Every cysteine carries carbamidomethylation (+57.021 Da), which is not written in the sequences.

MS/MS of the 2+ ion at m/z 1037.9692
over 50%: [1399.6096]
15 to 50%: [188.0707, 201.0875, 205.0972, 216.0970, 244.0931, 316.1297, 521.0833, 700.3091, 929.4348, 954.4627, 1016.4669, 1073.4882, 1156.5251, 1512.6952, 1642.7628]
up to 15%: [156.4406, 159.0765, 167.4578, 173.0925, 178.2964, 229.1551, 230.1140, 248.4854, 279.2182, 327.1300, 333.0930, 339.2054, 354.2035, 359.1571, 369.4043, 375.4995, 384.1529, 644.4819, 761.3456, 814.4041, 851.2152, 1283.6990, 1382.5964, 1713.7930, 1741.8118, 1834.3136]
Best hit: NESDVRLDSGPNDISAAEW
P(correct): 99%
PTMs: none
Chemical formula: C86H131N25O35
Theoretical neutral mass: 2073.9239 Da
Matched intensity: 64%
Cleavages seen: 9 of 18
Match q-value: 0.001
From protein: Protein hsr-9 (hsr-9, Q7JKP6)
Location: 795-813
Assignments: 1399.6096 b13, 316.1297 y2-H2O, 929.4348 b8, 205.0972 y1, 1512.6952 b14, 244.0931 b2, 1073.4882 b10, 201.0875 int(AE), 700.3091 b13++, 216.0970 a2, 1016.4669 b9, 359.1571 int(SAAE), 1382.5964 b13-NH3, 1741.8118 b17, 230.1140 int(SAA), 384.1529 int(GPND), 173.0925 int(AE-CO), 814.4041 b7, 327.1300 int(PND), 159.0765 int(SA)

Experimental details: Sample origin: Caenorhabditis elegans. Sample details: strain: syp-4::ha(ie29); gfp::cosa-1(meIs8); genotype: HA-tagged SYP-4, GFP-tagged COSA-1; material: meiotic nuclei from germline; time: young adult (48 hours after L1); medium: peptone-enriched nematode growth medium with E. coli OP50; treatment: bait: anti-HA antibody (SYP-4::HA); extract: anti-HA immunoprecipitation, in-gel digestion. Proteins were proteolysed with chymotrypsin.